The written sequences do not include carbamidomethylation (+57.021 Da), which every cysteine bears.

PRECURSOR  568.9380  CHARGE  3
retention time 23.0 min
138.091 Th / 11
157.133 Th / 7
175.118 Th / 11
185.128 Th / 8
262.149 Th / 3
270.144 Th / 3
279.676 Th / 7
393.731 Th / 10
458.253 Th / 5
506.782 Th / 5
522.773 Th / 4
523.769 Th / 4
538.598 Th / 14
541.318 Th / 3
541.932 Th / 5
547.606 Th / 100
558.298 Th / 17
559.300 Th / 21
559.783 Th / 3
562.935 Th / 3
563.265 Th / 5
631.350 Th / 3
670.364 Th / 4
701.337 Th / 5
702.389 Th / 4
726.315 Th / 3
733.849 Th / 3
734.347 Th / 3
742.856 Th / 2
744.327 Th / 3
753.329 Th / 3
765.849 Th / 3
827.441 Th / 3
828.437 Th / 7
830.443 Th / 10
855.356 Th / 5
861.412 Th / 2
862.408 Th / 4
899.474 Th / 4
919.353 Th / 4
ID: M(ox)RNNEEEVENLRR
Estimated confidence: 99%
Elemental formula: C66H113N25O26S; Precursor error: -5.1 ppm; Share of listed intensity explained: 53%; Backbone bonds with an ion: 6 of 12; Species: Nitrososphaera viennensis; Residues the ladder does not order: M1-R2, N3-E5, V8-E9, N10-R12
Fragment ions:
138.091 Th / 11 = n/a
157.133 Th / 7 = n/a
175.118 Th / 11 = y(1)
185.128 Th / 8 = n/a
262.149 Th / 3 = n/a
270.144 Th / 3 = n/a
279.676 Th / 7 = y(4) 2+
393.731 Th / 10 = y(6) 2+
458.253 Th / 5 = y(7) 2+
506.782 Th / 5 = n/a
522.773 Th / 4 = y(8) 2+
523.769 Th / 4 = n/a
538.598 Th / 14 = n/a
541.318 Th / 3 = y(4)-NH3
541.932 Th / 5 = n/a
547.606 Th / 100 = precursor-CH4SO 3+
558.298 Th / 17 = n/a
559.300 Th / 21 = n/a
559.783 Th / 3 = n/a
562.935 Th / 3 = precursor-H2O 3+
563.265 Th / 5 = precursor-NH3 3+
631.350 Th / 3 = n/a
670.364 Th / 4 = y(5)-NH3
701.337 Th / 5 = y(11) 2+
702.389 Th / 4 = n/a
726.315 Th / 3 = b(6)-CH4SO
733.849 Th / 3 = n/a
734.347 Th / 3 = n/a
742.856 Th / 2 = n/a
744.327 Th / 3 = n/a
753.329 Th / 3 = n/a
765.849 Th / 3 = b(12) 2+
827.441 Th / 3 = n/a
828.437 Th / 7 = n/a
830.443 Th / 10 = n/a
855.356 Th / 5 = b(7)-CH4SO
861.412 Th / 2 = n/a
862.408 Th / 4 = n/a
899.474 Th / 4 = n/a
919.353 Th / 4 = b(7)

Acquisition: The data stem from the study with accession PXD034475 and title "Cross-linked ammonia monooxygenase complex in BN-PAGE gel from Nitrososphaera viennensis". The sample was prepared from Nitrososphaera viennensis EN76. Conditions of this sample: strain: EN76; material: membrane protein complex (ammonia monooxygenase band); treatment: DSSO cross-linking; medium: freshwater medium with ammonium chloride and pyruvate, continuous culture; extract: DDM membrane extract, BN-PAGE band 7. Proteins were digested with trypsin. Run on Q Exactive HF, fragmented with HCD.